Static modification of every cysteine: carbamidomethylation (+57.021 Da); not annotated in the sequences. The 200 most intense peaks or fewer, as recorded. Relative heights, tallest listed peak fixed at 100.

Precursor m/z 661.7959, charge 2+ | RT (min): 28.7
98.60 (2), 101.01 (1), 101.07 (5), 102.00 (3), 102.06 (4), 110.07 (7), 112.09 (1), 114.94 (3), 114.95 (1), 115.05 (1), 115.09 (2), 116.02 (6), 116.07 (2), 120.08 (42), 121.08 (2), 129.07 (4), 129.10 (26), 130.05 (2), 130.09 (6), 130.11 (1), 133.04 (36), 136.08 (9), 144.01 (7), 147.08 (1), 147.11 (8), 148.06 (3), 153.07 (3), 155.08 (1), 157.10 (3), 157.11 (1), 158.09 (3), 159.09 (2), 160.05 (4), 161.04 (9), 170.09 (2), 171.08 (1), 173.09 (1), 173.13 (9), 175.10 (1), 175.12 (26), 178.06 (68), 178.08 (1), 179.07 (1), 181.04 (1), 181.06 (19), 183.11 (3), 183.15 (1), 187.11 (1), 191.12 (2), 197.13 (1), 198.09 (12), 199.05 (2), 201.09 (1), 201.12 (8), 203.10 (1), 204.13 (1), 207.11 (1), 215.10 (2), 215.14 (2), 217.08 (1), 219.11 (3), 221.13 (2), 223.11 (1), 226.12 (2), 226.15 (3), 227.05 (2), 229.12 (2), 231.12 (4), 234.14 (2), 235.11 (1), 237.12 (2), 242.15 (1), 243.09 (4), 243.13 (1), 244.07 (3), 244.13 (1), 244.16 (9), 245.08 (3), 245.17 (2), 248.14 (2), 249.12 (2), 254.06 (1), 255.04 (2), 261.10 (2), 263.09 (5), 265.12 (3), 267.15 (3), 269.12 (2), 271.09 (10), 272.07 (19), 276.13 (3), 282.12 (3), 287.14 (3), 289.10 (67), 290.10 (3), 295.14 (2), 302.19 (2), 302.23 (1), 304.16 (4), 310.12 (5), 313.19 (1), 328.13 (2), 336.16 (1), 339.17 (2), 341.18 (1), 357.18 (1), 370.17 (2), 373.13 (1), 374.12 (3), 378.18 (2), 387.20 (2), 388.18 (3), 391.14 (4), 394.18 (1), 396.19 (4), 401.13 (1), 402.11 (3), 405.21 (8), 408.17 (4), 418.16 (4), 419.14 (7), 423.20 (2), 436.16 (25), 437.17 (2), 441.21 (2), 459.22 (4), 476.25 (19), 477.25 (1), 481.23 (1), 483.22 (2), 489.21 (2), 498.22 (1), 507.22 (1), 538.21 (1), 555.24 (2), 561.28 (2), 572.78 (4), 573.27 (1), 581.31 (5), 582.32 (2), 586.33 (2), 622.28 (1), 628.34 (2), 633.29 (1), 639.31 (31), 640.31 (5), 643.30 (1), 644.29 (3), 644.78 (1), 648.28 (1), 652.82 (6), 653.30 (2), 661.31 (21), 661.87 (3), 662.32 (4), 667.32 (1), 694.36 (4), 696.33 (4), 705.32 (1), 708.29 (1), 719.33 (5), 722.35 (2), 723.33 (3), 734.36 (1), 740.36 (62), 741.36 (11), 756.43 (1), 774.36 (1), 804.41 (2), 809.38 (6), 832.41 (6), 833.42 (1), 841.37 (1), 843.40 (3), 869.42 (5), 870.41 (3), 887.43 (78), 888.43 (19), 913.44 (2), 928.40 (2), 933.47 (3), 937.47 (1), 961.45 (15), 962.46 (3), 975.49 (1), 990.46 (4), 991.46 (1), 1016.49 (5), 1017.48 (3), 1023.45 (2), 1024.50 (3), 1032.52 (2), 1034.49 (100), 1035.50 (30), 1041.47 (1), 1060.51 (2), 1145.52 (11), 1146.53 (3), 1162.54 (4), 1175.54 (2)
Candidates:
- CQFFTYATER - 0.99
Elemental formula: C59H83N15O18S | Calculated mass: 1321.5761 Da | Backbone bonds with an ion: 9 of 9 | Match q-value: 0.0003
What each peak is: 175.12 y(1) | 304.16 y(2) | 405.21 y(3) | 476.25 y(4) | 639.31 y(5) | 740.36 y(6) | 887.43 y(7) | 1034.49 y(8) | 1162.54 y(9) | 289.10 b(2) | 436.16 b(3) | 157.11 y(1)-H2O | 158.09 y(1)-NH3 | 287.14 y(2)-NH3 | 387.20 y(3)-H2O | 388.18 y(3)-NH3 | 459.22 y(4)-NH3 | 622.28 y(5)-NH3 | 722.35 y(6)-H2O | 723.33 y(6)-NH3 | 869.42 y(7)-H2O | 1016.49 y(8)-H2O | 1145.52 y(9)-NH3 | 572.78 y(9)-H2O^2+ | 573.27 y(9)-NH3^2+ | 271.09 b(2)-H2O | 272.07 b(2)-NH3 | 418.16 b(3)-H2O | 419.14 b(3)-NH3 | 133.04 a(1) | 261.10 a(2) | 408.17 a(3) | 155.08 internal AT-H2O | 173.09 internal AT | 207.11 internal YA-CO | 221.13 internal FT-CO | 235.11 internal YA | 248.14 internal QF-CO | 249.12 internal FT | 265.12 internal TY | 267.15 internal FF-CO | 276.13 internal QF | 295.14 internal FF | 336.16 internal TYA | 378.18 internal FFT-H2O | 396.19 internal FFT | 423.20 internal QFF | 483.22 internal FTYA | 101.07 imm Q | 102.06 imm E | 112.09 imm R-NH3 | 120.08 imm F | 136.08 imm Y | 121.08 imm F iso1 | 290.10 b(2) iso1 | 437.17 b(3) iso1 | 477.25 y(4) iso1 | 640.31 y(5) iso1 | 741.36 y(6) iso1 | 888.43 y(7) iso1 | 1035.50 y(8) iso1 | 1146.53 y(9)-NH3 iso1

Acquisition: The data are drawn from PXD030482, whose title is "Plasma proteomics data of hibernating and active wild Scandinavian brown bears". Sample source (organism): Ursus arctos arctos. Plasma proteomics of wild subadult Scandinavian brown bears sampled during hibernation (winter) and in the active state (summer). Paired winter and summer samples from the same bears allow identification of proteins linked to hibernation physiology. Sample conditions: material: blood plasma (EDTA); extract: 50K MWCO filter permeate. Protein cleavage by trypsin. Data were collected with HCD fragmentation on Q Exactive HF.